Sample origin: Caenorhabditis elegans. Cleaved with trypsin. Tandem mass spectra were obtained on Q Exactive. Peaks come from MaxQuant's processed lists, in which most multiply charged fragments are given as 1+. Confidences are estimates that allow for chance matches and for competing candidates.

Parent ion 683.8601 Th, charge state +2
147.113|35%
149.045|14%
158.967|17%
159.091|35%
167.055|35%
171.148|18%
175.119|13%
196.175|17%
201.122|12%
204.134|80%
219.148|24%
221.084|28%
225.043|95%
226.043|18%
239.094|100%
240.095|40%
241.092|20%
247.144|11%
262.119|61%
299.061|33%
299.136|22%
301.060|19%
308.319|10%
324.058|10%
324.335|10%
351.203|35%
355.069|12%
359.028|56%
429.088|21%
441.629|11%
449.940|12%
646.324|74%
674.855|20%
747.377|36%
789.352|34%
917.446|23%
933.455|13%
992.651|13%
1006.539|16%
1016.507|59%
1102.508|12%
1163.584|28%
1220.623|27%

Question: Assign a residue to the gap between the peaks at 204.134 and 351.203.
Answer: Here the gap is 147.069, a match for phenylalanine (F) with its residue mass of 147.068.

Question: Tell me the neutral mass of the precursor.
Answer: 1365.706 Da, found by subtracting 1.00728 from the m/z and multiplying the difference by 2.

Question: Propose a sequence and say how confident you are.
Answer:
* FNVGDRVEVFGK 0.99

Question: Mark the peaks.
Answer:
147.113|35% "y1"
149.045|14% "n/a"
158.967|17% "n/a"
159.091|35% "n/a"
167.055|35% "n/a"
171.148|18% "n/a"
175.119|13% "n/a"
196.175|17% "n/a"
201.122|12% "n/a"
204.134|80% "y2"
219.148|24% "n/a"
221.084|28% "n/a"
225.043|95% "n/a"
226.043|18% "n/a"
239.094|100% "n/a"
240.095|40% "n/a"
241.092|20% "n/a"
247.144|11% "n/a"
262.119|61% "b2"
299.061|33% "n/a"
299.136|22% "n/a"
301.060|19% "n/a"
308.319|10% "n/a"
324.058|10% "n/a"
324.335|10% "n/a"
351.203|35% "y3"
355.069|12% "n/a"
359.028|56% "n/a"
429.088|21% "n/a"
441.629|11% "n/a"
449.940|12% "n/a"
646.324|74% "n/a"
674.855|20% "precursor-H2O++"
747.377|36% "n/a"
789.352|34% "n/a"
917.446|23% "b8"
933.455|13% "n/a"
992.651|13% "n/a"
1006.539|16% "y9"
1016.507|59% "b9"
1102.508|12% "n/a"
1163.584|28% "b10"
1220.623|27% "n/a"

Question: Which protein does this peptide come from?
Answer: Nucleic acid-binding, OB-fold protein (CELE_D1007.8, Q9TXQ8), residues 83 to 94.

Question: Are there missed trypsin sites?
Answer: Cleavage did not occur after R6; the total is 1.

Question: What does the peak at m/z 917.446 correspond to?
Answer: You are looking at b8 at m/z 917.446, which corresponds to the first 8 residues (FNVGDRVE), charge 1+.

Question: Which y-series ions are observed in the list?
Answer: y1, y2, y3 and y9.